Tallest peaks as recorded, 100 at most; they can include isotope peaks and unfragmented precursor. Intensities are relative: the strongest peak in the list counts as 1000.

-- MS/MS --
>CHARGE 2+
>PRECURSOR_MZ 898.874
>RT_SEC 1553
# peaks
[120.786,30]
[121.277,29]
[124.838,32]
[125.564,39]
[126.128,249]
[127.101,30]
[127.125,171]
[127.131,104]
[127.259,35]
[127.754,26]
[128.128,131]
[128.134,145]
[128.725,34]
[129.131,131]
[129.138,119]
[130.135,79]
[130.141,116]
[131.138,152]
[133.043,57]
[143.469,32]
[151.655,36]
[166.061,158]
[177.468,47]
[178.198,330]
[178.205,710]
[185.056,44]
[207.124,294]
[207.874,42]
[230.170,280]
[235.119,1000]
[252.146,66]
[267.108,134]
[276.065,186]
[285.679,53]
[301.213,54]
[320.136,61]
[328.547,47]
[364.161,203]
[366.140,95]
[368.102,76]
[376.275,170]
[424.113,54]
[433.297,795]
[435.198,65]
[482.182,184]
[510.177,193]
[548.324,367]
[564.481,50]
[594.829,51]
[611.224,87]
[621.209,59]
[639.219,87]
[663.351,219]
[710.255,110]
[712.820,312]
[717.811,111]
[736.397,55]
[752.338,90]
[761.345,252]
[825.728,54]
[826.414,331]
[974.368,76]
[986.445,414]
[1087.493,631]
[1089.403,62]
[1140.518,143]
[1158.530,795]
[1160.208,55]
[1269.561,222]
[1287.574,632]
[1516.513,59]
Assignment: C(cam)DPHEATC(cam)YDDGK(tmt), confident, 99%
Calculated mass: 1795.7344 Da | Share of listed intensity explained: 78% | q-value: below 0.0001 | Protein: Fibronectin (Fn1, P11276) | Position in protein: 2378-2390 | Species: Mus musculus | Precursor neutral mass: 1795.733 Da
Ions assigned: 126.128 = reporter ion; 127.125 = reporter ion; 127.131 = reporter ion; 128.128 = reporter ion; 128.134 = reporter ion; 129.131 = reporter ion; 129.138 = reporter ion; 130.135 = reporter ion; 130.141 = reporter ion; 131.138 = reporter ion; 133.043 = a1; 207.124 = PH-CO internal; 230.170 = cleaved tag; 235.119 = PH internal; 267.108 = HE internal; 276.065 = b2; 364.161 = PHE internal; 376.275 = y1; 433.297 = y2; 435.198 = PHEA internal; 482.182 = a4; 510.177 = b4; 548.324 = y3; 611.224 = a5; 621.209 = b5-H2O; 639.219 = b5; 663.351 = y4; 710.255 = b6; 712.820 = y10++; 752.338 = y11-H2O++; 761.345 = y11++; 826.414 = y5; 986.445 = y6; 1087.493 = y7; 1140.518 = y8-H2O; 1158.530 = y8; 1269.561 = y9-H2O; 1287.574 = y9

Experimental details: Sample source (organism): Mus musculus. The sample: run type: fraction series; material: liver; genotype: Hlcs floxed; time: 24 h fasted; tmt mix: eGFP-injected control and iCre-injected Hlcs liver knockout; fraction: 23. The digest was prepared with trypsin. Which instrument and fragmentation? Orbitrap Fusion Lumos and HCD.